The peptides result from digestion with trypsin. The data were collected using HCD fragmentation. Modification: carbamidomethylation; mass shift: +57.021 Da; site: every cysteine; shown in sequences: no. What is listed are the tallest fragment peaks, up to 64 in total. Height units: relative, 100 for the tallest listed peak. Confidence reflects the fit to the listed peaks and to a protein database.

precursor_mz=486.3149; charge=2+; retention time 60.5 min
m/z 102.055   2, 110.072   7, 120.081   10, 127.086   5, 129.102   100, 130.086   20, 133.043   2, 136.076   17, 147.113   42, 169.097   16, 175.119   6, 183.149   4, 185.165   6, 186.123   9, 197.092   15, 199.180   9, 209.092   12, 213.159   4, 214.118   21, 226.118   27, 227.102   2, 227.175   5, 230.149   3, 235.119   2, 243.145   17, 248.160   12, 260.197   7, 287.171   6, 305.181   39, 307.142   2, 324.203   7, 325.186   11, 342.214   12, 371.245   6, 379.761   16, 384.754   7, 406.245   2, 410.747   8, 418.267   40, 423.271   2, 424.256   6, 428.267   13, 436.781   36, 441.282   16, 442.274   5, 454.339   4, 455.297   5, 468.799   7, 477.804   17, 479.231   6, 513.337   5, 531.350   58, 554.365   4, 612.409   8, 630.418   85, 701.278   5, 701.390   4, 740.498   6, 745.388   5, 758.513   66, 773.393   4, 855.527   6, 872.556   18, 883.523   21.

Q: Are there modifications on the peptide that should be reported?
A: No, none.

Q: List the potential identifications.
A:
1. VNKVIIGTK, probability 99%

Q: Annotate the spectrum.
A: {"y1-H2O": 129.102, "y1-NH3": 130.086, "y1": 147.113, "internal VI-CO": 185.165, "a2": 186.123, "b2-NH3": 197.092, "internal II-CO": 199.180, "internal VI": 213.159, "b2": 214.118, "internal II": 227.175, "y2-H2O": 230.149, "internal NK": 243.145, "y2": 248.160, "y3-H2O": 287.171, "y3": 305.181, "b3-H2O": 324.203, "b3-NH3": 325.186, "b3": 342.214, "y7-NH3^2": 371.245, "y7^2": 379.761, "y4": 418.267, "b4-H2O": 423.271, "b4-NH3": 424.256, "y8-NH3^2": 428.267, "y8^2": 436.781, "b4": 441.282, "internal KVII": 454.339, "internal NKVI": 455.297, "precursor-NH3^2": 477.804, "y5-H2O": 513.337, "y5": 531.350, "b5": 554.365, "y6-H2O": 612.409, "y6": 630.418, "y7-H2O": 740.498, "y7": 758.513, "y8-NH3": 855.527, "y8": 872.556}

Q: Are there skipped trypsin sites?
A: 1, located after K3.

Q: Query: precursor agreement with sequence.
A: Calculated m/z 486.3160 implies an error of -2.3 ppm.